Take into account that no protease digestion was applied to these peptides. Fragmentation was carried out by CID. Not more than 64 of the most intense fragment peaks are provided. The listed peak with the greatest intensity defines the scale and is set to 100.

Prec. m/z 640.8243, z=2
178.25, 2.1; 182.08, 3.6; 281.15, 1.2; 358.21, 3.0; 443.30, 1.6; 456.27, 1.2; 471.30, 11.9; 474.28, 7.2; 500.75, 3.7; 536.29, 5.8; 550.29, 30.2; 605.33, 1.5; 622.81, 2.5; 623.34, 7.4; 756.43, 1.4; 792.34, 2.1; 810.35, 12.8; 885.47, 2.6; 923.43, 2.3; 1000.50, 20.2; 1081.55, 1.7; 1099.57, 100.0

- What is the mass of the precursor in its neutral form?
  Taking the proton mass 1.00728 off the m/z and then multiplying by 2 gives 1279.634 Da.

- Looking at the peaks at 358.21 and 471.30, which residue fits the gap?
  With a residue mass of 113.08, leucine or isoleucine (L/I) matches the gap of 113.09.

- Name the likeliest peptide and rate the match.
  LPFLPSTEDVY - 98%

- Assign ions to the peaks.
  {"y1": 182.08, "y2": 281.15, "b3": 358.21, "a4": 443.30, "b4": 471.30, "b7": 756.43, "y7-H2O": 792.34, "y7": 810.35, "b8": 885.47, "y8": 923.43, "b9": 1000.50, "b10-H2O": 1081.55, "b10": 1099.57}

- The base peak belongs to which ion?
  Ion: b10. m/z: 1099.57. Corresponds to the first 10 residues (LPFLPSTEDV), charge 1+.

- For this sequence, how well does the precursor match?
  Against the calculated m/z of 640.8241, the error is +0.3 ppm.